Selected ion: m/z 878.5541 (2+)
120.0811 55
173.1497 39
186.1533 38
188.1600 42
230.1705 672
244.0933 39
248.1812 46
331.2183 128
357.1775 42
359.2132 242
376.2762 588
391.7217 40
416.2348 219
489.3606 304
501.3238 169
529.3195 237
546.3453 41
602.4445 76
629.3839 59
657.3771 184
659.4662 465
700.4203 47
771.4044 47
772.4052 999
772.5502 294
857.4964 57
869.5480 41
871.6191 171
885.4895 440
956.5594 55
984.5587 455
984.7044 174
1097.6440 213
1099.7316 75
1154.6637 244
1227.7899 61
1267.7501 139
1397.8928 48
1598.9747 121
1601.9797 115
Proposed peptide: (+229.16)-EGLQDIVIGIIK(+229.16) (0.99)
Modified residues: a TMT 6/10/11-plex tag on the N-terminus and a TMT 6/10/11-plex tag on K12; Chemical formula: C75[13C]8H144N16[15N]2O22; Calculated mass: 1755.0912 Da; Precursor mass error: +1.4 ppm; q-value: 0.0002; Protein: Guanylate cyclase soluble subunit beta-1 (GUCY1B1, Q02153); Location: 140-151; Precursor neutral mass: 1755.094 Da
Peak identities: 230.1705: tag ion, 244.0933: QD internal, 331.2183: a1, 357.1775: LQD internal, 359.2132: b1, 376.2762: y1, 416.2348: b2, 489.3606: y2, 501.3238: a3, 529.3195: b3, 602.4445: y3, 629.3839: a4, 657.3771: b4, 659.4662: y4, 772.4052: b5, 772.5502: y5, 857.4964: a6, 869.5480: prec-H2O^2+, 871.6191: y6, 885.4895: b6, 956.5594: a7, 984.5587: b7, 984.7044: y7, 1097.6440: b8, 1099.7316: y8, 1154.6637: b9, 1227.7899: y9, 1267.7501: b10, 1397.8928: y11

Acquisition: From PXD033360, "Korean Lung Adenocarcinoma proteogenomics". The biological source of the sample is Homo sapiens. Recorded for this sample: material: lung tissue; clinical group: never-smoker lung adenocarcinoma without EGFR or ALK alteration; extract: tryptic peptides, high-pH reversed-phase fraction, global proteome; fraction: 13. The protease here was trypsin. Fragmentation by HCD; spectra measured on Q Exactive.